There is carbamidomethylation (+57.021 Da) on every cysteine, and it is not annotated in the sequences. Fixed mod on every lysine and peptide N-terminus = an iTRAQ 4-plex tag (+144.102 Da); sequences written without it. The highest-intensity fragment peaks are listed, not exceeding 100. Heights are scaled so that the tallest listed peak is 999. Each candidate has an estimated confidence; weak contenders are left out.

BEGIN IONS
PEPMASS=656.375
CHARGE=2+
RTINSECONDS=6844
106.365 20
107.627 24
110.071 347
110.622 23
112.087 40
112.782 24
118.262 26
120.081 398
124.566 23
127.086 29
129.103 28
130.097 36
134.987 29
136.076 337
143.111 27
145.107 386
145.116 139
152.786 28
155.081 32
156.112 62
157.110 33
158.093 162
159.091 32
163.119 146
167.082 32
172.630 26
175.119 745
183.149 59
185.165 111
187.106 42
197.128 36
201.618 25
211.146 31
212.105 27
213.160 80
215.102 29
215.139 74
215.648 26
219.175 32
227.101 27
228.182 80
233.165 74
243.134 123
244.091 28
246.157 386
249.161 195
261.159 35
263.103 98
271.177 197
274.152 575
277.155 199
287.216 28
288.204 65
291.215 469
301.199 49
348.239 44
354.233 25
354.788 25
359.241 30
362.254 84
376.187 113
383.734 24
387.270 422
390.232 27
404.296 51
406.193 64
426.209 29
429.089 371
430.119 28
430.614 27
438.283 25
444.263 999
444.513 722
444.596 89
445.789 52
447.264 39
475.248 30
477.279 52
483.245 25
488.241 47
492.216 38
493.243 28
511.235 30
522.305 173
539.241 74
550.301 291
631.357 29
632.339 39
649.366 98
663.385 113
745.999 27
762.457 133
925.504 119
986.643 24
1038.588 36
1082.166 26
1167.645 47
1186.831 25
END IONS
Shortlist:
- ELYLFDVLR, probability 0.99
Elemental formula: C60[13C]3H98N13[15N]O16
Theoretical neutral mass: 1310.7356 Da
Intensity explained: 43%
Protein match: Asparagine synthetase [glutamine-hydrolyzing] (ASNS, P08243)
Location: 396-404
Measured neutral mass: 1310.735 Da
Peaks accounted for: Imm-R-NH3 at 112.087, Imm-F at 120.081, Imm-Y at 136.076, whole tag at 145.107, y1-H2O at 157.110, y1-NH3 at 158.093, y1 at 175.119, a1 at 246.157, y2-NH3 at 271.177, b1 at 274.152, y2 at 288.204, a2 at 359.241, LFD internal at 376.187, y3 at 387.270, LFDV internal at 475.248, a3 at 522.305, b3 at 550.301, y5-H2O at 631.357, y5-NH3 at 632.339, y5 at 649.366, b4 at 663.385, y6 at 762.457, y8 at 1038.588

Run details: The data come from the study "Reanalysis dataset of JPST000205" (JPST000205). The material is from Homo sapiens. The sample: strain: HCT116; material: cells; health: colorectal cancer; itraq mix: metastatic clone (116, 117) vs non-metastatic parent clone (114, 115). The proteins underwent trypsin digestion. Acquisition instrument: LTQ Orbitrap Velos.